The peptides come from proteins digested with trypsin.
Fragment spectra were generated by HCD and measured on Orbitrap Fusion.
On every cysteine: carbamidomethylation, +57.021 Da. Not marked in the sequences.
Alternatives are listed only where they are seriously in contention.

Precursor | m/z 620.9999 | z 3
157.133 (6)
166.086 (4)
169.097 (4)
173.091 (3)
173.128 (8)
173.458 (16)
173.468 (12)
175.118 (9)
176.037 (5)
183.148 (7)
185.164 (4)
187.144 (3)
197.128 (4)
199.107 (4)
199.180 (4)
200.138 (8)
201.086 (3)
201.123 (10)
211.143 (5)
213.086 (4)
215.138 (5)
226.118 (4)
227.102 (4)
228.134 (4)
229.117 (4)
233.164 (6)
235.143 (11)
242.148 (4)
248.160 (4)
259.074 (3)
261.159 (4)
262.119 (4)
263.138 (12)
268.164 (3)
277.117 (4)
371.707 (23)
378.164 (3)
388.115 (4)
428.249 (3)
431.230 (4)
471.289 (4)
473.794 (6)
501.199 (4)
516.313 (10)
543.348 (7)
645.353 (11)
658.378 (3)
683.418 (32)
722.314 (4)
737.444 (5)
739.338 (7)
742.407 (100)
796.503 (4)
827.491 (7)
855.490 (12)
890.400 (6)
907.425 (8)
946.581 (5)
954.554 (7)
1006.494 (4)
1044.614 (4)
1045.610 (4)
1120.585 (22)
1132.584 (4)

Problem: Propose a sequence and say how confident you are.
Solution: VYNFSAGPAVLPEEVLR - almost certain, 99%

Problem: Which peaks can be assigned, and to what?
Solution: 742.407 = y6, 371.707 = y6++, 855.490 = y7, 263.138 = b2, 235.143 = a2, 645.353 = y5, 201.123 = internal-EV-CO, 516.313 = y4, 175.118 = y1, 907.425 = b9, 183.148 = internal-LP-CO, 954.554 = y8, 739.338 = b7, 890.400 = b9-NH3, 211.143 = internal-LP, 227.102 = internal-PE, 1006.494 = b10, 229.117 = internal-EV, 169.097 = internal-PA, 199.107 = internal-PE-CO, 722.314 = b7-NH3, 262.119 = internal-NF, 226.118 = internal-AGP, 428.249 = y7++, 268.164 = internal-PAV

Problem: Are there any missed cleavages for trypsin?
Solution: No missed cleavages.

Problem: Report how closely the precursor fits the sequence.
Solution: Referenced to the computed m/z of 621.0000, the error is -0.1 ppm.